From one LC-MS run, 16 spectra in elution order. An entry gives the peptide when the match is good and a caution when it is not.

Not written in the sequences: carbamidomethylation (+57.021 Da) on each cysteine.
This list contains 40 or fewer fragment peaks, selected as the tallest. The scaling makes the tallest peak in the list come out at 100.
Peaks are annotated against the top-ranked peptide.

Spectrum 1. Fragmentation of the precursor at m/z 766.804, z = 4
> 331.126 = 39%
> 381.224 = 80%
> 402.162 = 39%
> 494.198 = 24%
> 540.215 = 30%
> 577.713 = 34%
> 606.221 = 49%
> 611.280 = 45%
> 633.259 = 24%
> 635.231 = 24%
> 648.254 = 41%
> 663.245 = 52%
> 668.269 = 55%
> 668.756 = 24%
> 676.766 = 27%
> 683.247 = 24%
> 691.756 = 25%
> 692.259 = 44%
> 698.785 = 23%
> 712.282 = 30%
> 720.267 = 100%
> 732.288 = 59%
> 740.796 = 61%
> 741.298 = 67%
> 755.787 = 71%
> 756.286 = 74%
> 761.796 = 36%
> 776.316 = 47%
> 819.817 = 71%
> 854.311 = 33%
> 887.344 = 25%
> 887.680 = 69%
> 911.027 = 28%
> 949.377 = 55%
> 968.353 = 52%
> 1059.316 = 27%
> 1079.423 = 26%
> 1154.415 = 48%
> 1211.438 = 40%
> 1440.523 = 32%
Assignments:
y(12)++	676.766
y(17)+++	648.254
Candidate: NS(ph)LYSTDFIVFNDN(deam)DGSDDENDDKDK via the M+1 peak (10%); N(deam)S(ph)LYSTDFIVFNDNDGSDDENDDKDK via the M+1 peak (10%); NSLY(ph)STDFIVFNDNDGSDDENDDKDK via the M+2 peak (5%); NS(ph)LYSTDFIVFN(deam)DNDGSDDENDDKDK via the M+1 peak (5%)

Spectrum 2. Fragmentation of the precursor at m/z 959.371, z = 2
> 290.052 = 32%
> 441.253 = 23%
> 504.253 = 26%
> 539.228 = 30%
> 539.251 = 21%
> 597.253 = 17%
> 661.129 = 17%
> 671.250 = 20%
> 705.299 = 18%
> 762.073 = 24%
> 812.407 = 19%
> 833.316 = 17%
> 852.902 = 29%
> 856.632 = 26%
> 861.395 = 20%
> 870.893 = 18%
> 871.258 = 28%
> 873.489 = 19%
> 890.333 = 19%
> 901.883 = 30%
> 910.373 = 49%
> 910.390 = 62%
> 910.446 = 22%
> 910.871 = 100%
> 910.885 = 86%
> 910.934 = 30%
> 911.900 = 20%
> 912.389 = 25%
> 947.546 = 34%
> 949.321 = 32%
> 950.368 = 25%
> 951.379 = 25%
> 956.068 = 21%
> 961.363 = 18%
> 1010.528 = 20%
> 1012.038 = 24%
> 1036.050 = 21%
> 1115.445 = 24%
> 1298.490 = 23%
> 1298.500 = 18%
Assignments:
y(7)	833.316
y(8) +G	890.333
y(11) +PAG	1115.445
b(4)	539.228
y(5)-H2O	671.250
b(4)-H3PO4	441.253
b(6)-H3PO4	705.299
b(13)-H2O	1298.490
precursor-H3PO4++	910.373
precursor-H2O++	950.368
precursor-H3PO4++ iso1	910.871
Candidate: SRKS(ph)PS(ph)PAGGGSSPY(ph)SR (35%); SRKS(ph)PS(ph)PAGGGSS(ph)PYSR (30%); SRKS(ph)PS(ph)PAGGGSSPYS(ph)R (10%)

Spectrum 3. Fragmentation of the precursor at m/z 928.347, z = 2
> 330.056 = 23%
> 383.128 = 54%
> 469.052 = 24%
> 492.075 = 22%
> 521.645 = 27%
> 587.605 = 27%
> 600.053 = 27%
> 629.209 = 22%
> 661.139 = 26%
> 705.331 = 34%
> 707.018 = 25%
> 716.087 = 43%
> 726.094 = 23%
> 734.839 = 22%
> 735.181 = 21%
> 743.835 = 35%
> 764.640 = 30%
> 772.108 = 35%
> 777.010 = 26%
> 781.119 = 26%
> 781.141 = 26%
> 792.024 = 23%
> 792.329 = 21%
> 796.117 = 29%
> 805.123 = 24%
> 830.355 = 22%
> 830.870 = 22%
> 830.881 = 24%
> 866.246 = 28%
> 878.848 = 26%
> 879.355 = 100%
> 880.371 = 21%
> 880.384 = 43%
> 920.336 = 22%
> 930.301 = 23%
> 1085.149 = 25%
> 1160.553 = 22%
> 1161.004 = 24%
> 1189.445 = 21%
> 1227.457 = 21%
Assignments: none made
Candidate: no reliable match

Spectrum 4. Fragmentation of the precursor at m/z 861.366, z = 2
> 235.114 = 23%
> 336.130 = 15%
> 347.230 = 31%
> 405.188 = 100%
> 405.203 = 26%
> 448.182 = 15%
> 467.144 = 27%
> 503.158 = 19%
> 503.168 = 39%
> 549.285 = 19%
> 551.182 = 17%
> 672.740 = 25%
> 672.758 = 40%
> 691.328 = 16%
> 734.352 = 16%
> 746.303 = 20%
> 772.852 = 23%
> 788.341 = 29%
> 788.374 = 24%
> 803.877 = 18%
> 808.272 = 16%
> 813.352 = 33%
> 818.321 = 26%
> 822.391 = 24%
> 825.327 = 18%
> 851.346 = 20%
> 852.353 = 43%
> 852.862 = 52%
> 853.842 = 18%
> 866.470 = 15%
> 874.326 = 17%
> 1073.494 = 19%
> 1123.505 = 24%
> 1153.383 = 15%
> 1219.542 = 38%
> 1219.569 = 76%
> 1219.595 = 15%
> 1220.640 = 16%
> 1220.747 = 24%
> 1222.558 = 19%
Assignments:
y(3) +LSK	347.230
y(5) +SD	549.285
y(11)	1219.569
b(2) +PH	235.114
b(4) +S(ph)T	503.168
b(7) +PPQ	825.327
b(4)-H3PO4	405.188
precursor-H2O++	852.353
precursor-NH3++	852.862
Candidate: PHS(ph)TPPQSCTSDLSK (35%); PHST(ph)PPQSCTSDLSK (30%)

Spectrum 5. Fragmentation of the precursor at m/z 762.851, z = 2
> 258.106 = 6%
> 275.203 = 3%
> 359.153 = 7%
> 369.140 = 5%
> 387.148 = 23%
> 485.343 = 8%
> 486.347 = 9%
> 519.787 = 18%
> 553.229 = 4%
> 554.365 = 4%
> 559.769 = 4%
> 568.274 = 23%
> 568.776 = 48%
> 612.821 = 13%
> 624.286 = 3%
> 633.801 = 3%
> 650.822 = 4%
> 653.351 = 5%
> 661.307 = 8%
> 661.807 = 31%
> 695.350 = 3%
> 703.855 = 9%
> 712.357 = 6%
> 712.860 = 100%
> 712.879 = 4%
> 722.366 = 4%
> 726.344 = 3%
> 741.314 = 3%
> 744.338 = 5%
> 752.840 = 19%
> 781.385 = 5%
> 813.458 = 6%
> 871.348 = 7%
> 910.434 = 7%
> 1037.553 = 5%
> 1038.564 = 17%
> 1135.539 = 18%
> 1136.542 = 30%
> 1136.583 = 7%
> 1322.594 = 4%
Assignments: none made
Candidate: none found

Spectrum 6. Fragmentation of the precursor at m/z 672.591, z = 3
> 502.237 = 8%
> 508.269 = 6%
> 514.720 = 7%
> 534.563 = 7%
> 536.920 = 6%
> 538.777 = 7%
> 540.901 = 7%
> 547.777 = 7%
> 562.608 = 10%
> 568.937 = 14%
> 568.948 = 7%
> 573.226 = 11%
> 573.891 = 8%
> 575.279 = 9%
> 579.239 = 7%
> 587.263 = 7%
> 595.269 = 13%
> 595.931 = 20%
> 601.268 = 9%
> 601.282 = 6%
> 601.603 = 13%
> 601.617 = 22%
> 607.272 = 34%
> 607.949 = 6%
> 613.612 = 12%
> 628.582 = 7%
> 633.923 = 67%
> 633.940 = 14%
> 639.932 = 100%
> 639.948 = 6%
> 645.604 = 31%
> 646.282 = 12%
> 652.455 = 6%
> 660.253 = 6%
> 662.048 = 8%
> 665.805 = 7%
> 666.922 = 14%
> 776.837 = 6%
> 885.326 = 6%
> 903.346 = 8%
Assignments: none made
Candidate: no reliable match

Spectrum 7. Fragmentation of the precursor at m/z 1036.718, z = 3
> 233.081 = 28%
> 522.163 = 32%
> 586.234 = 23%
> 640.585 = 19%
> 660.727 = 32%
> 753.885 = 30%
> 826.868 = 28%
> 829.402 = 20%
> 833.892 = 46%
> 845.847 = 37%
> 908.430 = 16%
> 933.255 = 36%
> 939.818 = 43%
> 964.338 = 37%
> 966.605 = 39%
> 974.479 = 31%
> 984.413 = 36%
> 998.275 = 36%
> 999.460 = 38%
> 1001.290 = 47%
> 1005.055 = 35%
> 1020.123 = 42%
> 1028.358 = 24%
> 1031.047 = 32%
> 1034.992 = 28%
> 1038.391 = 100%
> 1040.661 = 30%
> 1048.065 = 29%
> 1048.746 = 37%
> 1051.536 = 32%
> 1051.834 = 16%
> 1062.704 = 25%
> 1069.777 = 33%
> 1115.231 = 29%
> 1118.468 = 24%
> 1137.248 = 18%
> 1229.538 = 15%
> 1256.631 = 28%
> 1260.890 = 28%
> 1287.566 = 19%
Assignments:
y(14)++	845.847
precursor-NH3+++	1031.047
Candidate: CDCDHSDGCDPVHGRCQCQAGWM(ox)GAR (15%); GNSVEELEEMDSQDAEMTNTT(ph)EPMDHS via the M+2 peak (10%); GNSVEELEEMDSQDAEMTNT(ph)TEPMDHS via the M+2 peak (5%)

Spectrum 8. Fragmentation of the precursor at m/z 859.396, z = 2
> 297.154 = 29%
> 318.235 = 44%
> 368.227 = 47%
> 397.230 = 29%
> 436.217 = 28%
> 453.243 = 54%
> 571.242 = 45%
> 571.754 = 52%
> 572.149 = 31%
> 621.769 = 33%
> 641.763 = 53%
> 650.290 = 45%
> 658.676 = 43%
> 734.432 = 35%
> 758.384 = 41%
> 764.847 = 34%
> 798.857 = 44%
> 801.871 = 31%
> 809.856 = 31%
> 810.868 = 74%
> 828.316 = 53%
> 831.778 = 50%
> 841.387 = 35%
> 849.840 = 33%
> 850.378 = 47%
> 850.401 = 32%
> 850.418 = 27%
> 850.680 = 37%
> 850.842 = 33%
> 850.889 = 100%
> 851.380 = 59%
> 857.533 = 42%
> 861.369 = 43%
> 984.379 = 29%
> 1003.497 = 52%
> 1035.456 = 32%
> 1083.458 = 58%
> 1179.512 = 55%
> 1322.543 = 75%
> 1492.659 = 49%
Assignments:
y(13)	1322.543
y(15) +AV	1492.659
y(16)++ +Q	810.868
b(3) +PQA	297.154
b(5) +VG	453.243
b(9)	984.379
b(5)-NH3	436.217
precursor-H2O++	850.378
Candidate: PQAVGSSNY(ph)ASTSAGLK (70%)

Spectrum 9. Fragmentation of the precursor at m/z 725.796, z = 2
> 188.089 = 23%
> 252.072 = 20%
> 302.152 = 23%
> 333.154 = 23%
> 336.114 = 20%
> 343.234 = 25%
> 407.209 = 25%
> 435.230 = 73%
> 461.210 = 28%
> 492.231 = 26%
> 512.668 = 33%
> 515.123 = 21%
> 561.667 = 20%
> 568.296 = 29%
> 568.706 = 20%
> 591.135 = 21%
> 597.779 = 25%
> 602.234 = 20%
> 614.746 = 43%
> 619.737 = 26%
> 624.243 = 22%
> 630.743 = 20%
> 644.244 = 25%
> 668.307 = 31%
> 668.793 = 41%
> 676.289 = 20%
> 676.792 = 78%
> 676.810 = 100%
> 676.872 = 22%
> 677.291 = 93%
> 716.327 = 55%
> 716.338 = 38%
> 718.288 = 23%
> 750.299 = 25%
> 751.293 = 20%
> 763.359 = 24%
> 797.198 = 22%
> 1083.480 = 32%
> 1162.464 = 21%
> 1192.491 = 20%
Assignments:
y(3) +PYR	435.230
y(4) +S(ph)	602.234
b(3) +FGQ	333.154
b(4) +Q	461.210
b(6) +EC	750.299
y(6)-H3PO4	763.359
y(9)-H2O++	614.746
precursor-H3PO4++	676.810
Candidate: FGQQECVS(ph)PYR (99%)
Mods: phosphorylation on S8
Organism: Homo sapiens
Cleavage: one end was not made by the enzyme

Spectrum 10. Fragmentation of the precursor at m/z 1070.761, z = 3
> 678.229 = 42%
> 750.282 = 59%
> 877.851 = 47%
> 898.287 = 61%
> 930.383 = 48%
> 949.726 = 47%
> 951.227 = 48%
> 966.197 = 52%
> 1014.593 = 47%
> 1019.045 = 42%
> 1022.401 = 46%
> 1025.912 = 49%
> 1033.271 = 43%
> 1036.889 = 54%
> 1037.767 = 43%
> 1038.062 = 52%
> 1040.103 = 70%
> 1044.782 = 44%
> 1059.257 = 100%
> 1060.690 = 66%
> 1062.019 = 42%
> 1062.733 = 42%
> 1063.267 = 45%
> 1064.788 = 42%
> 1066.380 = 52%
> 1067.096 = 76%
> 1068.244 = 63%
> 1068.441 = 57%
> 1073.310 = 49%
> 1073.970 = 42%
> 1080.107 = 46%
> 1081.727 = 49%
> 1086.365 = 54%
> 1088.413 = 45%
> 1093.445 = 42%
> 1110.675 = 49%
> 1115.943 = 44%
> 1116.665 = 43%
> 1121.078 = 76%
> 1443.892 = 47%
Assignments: none made
Candidate: no peptide assigned

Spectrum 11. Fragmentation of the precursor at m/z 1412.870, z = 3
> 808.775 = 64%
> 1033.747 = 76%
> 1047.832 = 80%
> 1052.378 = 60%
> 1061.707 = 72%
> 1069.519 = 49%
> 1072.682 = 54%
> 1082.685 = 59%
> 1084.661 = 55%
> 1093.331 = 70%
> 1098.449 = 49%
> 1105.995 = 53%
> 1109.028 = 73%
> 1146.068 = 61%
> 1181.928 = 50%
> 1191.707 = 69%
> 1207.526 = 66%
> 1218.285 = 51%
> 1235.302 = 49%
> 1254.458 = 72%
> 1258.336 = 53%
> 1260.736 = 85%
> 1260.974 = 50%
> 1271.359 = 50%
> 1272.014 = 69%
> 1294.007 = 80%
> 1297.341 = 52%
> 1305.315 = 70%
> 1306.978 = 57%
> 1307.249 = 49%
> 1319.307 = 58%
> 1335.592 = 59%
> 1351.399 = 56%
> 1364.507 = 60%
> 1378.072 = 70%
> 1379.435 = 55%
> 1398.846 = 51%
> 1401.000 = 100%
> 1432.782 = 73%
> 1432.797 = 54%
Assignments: none made
Candidate: no reliable match

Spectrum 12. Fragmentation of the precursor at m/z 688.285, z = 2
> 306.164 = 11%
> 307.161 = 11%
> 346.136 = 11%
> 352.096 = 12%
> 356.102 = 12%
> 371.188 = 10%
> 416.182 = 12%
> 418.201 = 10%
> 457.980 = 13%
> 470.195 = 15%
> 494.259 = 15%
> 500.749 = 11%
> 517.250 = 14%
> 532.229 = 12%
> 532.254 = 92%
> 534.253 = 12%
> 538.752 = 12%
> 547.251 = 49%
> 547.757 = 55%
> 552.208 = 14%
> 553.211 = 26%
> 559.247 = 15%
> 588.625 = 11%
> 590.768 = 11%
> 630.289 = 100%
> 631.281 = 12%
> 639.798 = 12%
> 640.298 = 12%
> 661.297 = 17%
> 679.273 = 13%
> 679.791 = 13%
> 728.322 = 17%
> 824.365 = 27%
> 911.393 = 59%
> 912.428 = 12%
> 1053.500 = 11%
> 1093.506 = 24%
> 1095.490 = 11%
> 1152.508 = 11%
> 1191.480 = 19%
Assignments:
y(2) +MR	306.164
y(4) +PE	532.254
y(5) +E	661.297
y(6) +Y	824.365
y(7) +S	911.393
y(9) +S(ph)L	1191.480
b(3) +PSS(ph)	352.096
b(5) +LS	552.208
y(9)-H3PO4	1093.506
y(9)-H3PO4++	547.251
y(10)-H3PO4++	590.768
precursor-H2O++	679.273
y(9)-H3PO4++ iso1	547.757
Candidate: PSS(ph)LSYEPEMR (95%)
Mods: phosphorylation on S3
Organism: Homo sapiens

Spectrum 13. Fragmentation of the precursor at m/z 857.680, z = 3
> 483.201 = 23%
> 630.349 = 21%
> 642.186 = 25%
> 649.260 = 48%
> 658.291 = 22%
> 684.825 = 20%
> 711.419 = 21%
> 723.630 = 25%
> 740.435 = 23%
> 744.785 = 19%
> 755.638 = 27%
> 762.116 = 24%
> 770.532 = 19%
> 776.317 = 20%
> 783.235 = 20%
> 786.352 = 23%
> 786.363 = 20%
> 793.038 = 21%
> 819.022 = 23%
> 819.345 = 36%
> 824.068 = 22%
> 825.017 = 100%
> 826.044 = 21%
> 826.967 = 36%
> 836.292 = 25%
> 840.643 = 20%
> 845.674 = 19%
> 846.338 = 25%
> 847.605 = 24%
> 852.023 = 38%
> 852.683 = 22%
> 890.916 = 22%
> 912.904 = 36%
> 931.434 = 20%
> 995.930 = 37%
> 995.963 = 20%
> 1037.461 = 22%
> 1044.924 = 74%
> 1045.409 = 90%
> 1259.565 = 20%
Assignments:
y(10)	1259.565
y(15)++	912.904
y(17)++ +PS(ph)	1044.924
y(17)-H3PO4++	995.930
b(6)-H3PO4	649.260
precursor-H3PO4+++	825.017
Candidate: LSTT(ph)PS(ph)PTSS(ph)LHEDGVEDFRR (15%); LSTT(ph)PS(ph)PTS(ph)SLHEDGVEDFRR (15%); LS(ph)TTPS(ph)PTSS(ph)LHEDGVEDFRR (10%); LS(ph)TTPS(ph)PTS(ph)SLHEDGVEDFRR (10%)

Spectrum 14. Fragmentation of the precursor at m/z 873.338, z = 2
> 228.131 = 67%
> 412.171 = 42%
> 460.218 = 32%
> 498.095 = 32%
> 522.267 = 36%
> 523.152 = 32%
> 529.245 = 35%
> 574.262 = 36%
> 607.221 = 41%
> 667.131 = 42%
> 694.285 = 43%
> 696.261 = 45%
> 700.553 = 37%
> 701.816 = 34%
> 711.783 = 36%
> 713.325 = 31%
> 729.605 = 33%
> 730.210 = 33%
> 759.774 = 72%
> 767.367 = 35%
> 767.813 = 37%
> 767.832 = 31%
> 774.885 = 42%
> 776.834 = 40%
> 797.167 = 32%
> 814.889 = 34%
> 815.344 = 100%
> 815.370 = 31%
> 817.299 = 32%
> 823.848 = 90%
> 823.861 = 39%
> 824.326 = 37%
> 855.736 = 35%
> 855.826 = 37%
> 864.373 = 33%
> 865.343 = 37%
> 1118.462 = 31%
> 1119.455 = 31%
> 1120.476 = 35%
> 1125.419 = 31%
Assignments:
y(4)	522.267
y(7) +TGS	767.367
b(2) +VQ	228.131
b(4) +MT	460.218
b(5)-H3PO4	529.245
b(7)-H3PO4	713.325
b(11)-H3PO4	1125.419
precursor-H3PO4++	823.848
Candidate: VQMTS(ph)PSS(ph)TGSPMFK via the M+1 peak (45%); VQMTS(ph)PS(ph)STGSPMFK via the M+1 peak (15%); VQMTS(ph)PSSTGS(ph)PMFK via the M+1 peak (5%)

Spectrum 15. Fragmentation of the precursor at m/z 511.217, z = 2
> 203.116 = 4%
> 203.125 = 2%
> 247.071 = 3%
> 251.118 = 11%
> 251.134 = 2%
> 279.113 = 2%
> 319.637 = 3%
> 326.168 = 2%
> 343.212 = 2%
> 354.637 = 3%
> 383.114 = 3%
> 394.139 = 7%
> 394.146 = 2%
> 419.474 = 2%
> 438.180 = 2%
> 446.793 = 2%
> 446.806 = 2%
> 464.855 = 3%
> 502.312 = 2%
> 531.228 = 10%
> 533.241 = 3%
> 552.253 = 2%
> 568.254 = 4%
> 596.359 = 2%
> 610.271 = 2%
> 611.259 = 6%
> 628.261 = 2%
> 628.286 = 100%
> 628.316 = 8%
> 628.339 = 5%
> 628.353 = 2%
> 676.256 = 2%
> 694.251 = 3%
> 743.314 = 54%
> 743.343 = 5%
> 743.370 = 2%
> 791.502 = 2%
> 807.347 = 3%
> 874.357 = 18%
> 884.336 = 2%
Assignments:
y(3) +IY(ph)R	531.228
y(4) +P	628.286
y(5) +D	743.314
y(6) +M	874.357
b(2) +FM	279.113
b(3) +D	394.146
y(4)-NH3	611.259
a(2)	251.118
Candidate: FMDPIY(ph)R (98%)
Mods: phosphorylation on Y6
Cleavage: one end was not made by the enzyme

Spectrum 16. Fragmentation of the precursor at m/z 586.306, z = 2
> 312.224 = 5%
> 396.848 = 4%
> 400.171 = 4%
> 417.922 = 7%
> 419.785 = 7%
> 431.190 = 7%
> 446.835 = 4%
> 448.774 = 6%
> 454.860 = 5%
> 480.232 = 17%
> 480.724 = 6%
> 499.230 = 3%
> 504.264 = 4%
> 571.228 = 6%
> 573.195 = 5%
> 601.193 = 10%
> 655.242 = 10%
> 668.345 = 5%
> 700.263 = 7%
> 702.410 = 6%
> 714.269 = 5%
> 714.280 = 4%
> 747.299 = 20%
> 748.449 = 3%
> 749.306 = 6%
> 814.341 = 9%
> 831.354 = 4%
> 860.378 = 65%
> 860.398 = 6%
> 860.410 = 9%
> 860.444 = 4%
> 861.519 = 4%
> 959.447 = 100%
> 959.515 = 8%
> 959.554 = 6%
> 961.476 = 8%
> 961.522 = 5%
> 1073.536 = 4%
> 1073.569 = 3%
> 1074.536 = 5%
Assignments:
y(4)	504.264
y(5) +Y(ph)	747.299
y(6) +L	860.378
y(7) +V	959.447
y(7)++	480.232
b(3) +VLV	312.224
b(5) +LY(ph)	668.345
int(LY(ph)DE)	601.193
Candidate: VLVLY(ph)DEIK (50%); VLVLY(ph)DELK (50%)

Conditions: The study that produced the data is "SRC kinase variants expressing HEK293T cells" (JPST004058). Taxonomy: Homo sapiens. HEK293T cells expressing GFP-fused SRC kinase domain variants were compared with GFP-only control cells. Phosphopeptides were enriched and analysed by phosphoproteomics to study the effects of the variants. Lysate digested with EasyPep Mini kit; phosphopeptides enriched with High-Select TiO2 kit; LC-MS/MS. Sample conditions: strain: HEK293T; material: cell lysate; extract: TiO2 phosphopeptide enrichment. Digest: trypsin.